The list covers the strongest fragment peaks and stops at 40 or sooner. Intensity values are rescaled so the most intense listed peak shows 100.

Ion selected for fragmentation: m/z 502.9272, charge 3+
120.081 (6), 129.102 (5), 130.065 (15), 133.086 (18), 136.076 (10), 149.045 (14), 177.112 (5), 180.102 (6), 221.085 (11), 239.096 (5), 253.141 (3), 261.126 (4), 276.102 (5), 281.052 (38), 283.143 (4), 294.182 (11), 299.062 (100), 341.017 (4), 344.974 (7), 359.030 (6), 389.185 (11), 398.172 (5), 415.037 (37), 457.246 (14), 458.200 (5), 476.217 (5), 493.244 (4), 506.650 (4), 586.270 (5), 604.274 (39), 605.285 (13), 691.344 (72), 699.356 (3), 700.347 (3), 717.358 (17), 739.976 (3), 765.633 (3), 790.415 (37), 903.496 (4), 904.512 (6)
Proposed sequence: IM[Oxidation]QSQIVSFYFK
Confidence in the match: 0.99
Other contenders: -
Modifications: oxidation on M2; Source protein: Interferon gamma (IFNG, P01579); Position in protein: 67-78; Taxon: Homo sapiens
Fragment matches:
120.081 imm(F)
129.102 y1-H2O
136.076 imm(Y)
261.126 b2
276.102 M[Oxidation]Q internal
294.182 y2
389.185 b3
398.172 SFY internal
457.246 y3
476.217 b4
586.270 b5-H2O
604.274 b5
691.344 y5
699.356 b6-H2O
717.358 b6
790.415 y6
903.496 y7

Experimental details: Taxonomy: Homo sapiens. Digestion: trypsin. Fragmented using HCD.